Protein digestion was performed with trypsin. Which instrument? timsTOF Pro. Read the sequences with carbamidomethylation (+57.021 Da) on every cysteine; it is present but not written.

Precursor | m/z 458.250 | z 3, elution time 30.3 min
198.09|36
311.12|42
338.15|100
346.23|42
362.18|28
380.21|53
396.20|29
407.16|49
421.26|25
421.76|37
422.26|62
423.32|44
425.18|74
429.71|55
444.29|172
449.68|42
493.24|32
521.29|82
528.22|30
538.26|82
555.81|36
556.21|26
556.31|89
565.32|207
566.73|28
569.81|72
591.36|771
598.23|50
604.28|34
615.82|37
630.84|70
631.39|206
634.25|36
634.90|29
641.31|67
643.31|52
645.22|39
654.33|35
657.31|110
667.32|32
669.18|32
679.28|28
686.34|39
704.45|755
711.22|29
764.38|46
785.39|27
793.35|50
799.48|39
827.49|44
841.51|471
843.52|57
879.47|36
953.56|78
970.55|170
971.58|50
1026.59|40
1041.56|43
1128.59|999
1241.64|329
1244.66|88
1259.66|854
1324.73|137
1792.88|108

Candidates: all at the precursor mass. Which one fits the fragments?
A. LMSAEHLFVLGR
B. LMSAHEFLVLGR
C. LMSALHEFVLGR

Chosen: A (LMSAEHLFVLGR).

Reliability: 0.99
What each peak is: 338.15 is int(AEH), 421.26 is y_7(2+), 425.18 is int(SAEH), 444.29 is y_4, 521.29 is y_9(2+), 555.81 is y_10-H2O(2+), 591.36 is y_5, 704.45 is y_6, 764.38 is b_7-H2O, 841.51 is y_7, 970.55 is y_8, 1241.64 is y_11-H2O, 1259.66 is y_11